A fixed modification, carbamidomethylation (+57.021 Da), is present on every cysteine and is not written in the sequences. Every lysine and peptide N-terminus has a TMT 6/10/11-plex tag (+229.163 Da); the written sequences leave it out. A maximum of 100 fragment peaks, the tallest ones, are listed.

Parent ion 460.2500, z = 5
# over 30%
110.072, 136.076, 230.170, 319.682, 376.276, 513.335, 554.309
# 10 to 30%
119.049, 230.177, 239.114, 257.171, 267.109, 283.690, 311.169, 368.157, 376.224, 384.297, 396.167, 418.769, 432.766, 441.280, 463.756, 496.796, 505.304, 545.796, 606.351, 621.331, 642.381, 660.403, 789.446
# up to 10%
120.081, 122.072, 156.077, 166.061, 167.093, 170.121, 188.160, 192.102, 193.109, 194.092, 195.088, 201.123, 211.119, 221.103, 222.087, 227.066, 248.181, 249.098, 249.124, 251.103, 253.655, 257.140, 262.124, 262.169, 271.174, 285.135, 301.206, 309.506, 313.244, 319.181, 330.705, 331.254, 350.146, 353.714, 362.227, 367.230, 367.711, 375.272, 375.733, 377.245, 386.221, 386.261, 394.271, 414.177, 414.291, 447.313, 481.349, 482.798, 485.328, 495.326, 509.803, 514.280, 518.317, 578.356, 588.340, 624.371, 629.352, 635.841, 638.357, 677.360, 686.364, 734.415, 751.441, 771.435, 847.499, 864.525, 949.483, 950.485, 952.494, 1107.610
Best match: HRDILQDYTHEFHK
How sure: 99%
Mods: only the fixed ones
Elemental formula: C98[13C]8H159N27[15N]2O28
Calculated monoisotopic mass: 2296.2118 Da
Share of listed intensity explained: 74%
Protein's organism: Homo sapiens
Precursor neutral mass: 2296.214 Da
Order not shown by the fragments: none
Annotation: 110.07 Imm-H; 319.68 b3++; 376.28 y1; 136.08 Imm-Y; 554.31 b7++; 230.17 whole tag; 513.34 y2; 660.40 y3; 239.11 internal TH; 432.77 b5++; 376.22 b4++; 257.17 y2++; 267.11 internal HE; 496.80 b6++; 789.45 y4; 545.80 b7-NH3++; 621.33 b3-NH3; 396.17 internal HEF-H2O; 368.16 internal THE; 463.76 y5++; 311.17 b3-NH3++; 120.08 Imm-F; 734.42 b4-NH3; 249.10 internal HE-H2O; 221.10 internal TH-H2O; 677.36 b9-H2O++; 635.84 b8++; 514.28 y6++; 386.22 y4-H2O++; 414.18 internal HEF; 309.51 y5+++; 771.44 y4-H2O; 638.36 b3; 285.14 internal FH; 262.17 b2++; 495.33 y2-H2O; 686.36 b9++; 367.71 b4-NH3++; 253.66 b2-NH3++; 847.50 b5-NH3; 864.53 b5; 211.12 internal TH-CO; 367.23 b1; 350.15 internal THE-H2O; 330.71 y3++; 1107.61 b7; 751.44 b4; 257.14 internal FH-CO

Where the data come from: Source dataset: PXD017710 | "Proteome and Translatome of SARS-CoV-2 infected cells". The sample was prepared from Homo sapiens. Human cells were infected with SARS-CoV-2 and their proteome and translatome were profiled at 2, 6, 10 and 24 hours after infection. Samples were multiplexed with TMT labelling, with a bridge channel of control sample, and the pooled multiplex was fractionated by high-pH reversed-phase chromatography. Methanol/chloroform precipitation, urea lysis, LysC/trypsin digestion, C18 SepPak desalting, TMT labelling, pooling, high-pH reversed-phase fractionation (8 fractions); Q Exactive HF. Recorded for this sample: run type: fraction series; material: cells; fraction: 4. Digestion of the proteins employed trypsin. Measured on Q Exactive HF (HCD).